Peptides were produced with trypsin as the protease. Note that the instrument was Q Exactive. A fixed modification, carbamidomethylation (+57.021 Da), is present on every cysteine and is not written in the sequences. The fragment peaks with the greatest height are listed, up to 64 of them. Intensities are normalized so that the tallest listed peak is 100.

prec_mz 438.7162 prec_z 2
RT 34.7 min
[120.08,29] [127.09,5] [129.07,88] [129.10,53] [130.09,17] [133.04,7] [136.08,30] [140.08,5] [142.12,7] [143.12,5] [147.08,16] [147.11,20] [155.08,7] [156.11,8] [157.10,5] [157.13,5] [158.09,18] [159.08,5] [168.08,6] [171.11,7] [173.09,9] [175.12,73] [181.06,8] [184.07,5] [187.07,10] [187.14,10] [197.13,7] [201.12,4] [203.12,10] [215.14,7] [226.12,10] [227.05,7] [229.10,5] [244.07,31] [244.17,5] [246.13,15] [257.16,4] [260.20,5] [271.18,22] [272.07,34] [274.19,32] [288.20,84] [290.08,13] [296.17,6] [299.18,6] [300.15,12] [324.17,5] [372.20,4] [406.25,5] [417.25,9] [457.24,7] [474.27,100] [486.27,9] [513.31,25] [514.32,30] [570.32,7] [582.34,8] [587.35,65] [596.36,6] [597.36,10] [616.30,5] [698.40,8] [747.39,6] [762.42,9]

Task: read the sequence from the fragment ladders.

Neutral precursor mass: 875.418 Da, from m/z 438.7162 at charge 2+.

With water plus a proton (19.018) as the starting point, the y ladder from the C-terminus reads:
y1 175.12: +156.10 = R
y2 288.20: +113.08 = L/I
y3 417.25: +129.05 = E
y4 474.27: +57.02 = G
y5 587.35: +113.08 = L/I
y6 747.39: +160.04 = C(+57.02)
Mass difference, last y ion to MH+: 129.04 = E

Peptide: ECIGELR | calculated mass: 875.417 Da. Caveat: nothing in these steps tells L from I.

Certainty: secure
Fragment assignments: 133.04 -> imm(C(cam)); 158.09 -> y1-NH3; 175.12 -> y1; 271.18 -> y2-NH3; 272.07 -> b2-H2O; 288.20 -> y2; 290.08 -> b2; 300.15 -> internal-IGE; 417.25 -> y3; 457.24 -> y4-NH3; 474.27 -> y4; 570.32 -> y5-NH3; 587.35 -> y5; 747.39 -> y6